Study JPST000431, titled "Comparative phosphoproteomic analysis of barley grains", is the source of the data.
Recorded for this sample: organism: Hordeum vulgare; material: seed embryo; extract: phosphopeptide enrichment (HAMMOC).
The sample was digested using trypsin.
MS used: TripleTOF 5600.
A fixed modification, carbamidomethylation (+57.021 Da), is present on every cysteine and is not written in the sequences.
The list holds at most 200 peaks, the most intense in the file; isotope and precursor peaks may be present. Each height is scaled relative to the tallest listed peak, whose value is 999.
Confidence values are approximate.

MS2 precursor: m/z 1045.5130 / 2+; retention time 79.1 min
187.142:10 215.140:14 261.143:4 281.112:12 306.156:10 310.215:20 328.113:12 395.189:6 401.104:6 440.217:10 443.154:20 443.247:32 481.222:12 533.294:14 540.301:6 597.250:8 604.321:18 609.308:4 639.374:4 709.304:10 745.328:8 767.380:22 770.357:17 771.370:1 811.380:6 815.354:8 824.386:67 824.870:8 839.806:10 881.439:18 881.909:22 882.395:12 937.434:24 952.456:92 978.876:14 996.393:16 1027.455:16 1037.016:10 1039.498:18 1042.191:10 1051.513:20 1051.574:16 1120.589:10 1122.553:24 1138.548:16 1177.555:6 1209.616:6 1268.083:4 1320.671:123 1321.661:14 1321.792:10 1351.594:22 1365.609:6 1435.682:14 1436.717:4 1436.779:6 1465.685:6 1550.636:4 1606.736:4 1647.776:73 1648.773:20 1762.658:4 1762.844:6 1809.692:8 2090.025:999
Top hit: ITIDPDDPTAVANYAQVMR [99%]
Modified residues: none; Formula: C90H144N24O31S; Calculated mass: 2089.0150 Da; Error: -1.7 ppm; Share of listed intensity explained: 83%; Neutral mass: 2089.011 Da; Residues whose order the peaks leave open: I1-T2, P8-T9, Q16-V17, M18-R19
Peak identities:
| m/z | ion |
|---|---|
| 306.156 | y2 |
| 533.294 | y4 |
| 604.321 | y5 |
| 767.380 | y6 |
| 881.439 | y7 |
| 952.456 | y8 |
| 1051.513 | y9 |
| 1122.553 | y10 |
| 1320.671 | y12 |
| 1435.682 | y13 |
| 1647.776 | y15 |
| 824.386 | y15^2+ |
| 881.909 | y16^2+ |
| 215.140 | b2 |
| 443.247 | b4 |
| 540.301 | b5 |
| 770.357 | b7 |
| 1039.498 | b10 |
| 1138.548 | b11 |
| 1209.616 | b12 |
| 310.215 | b3-H2O |
| 187.142 | a2 |
| 1037.016 | precursor-NH3^2+ |
| 2090.025 | precursor |
| 328.113 | int(DPD) |
| 597.250 | int(PDDPTA) |
| 1648.773 | y15 iso1 |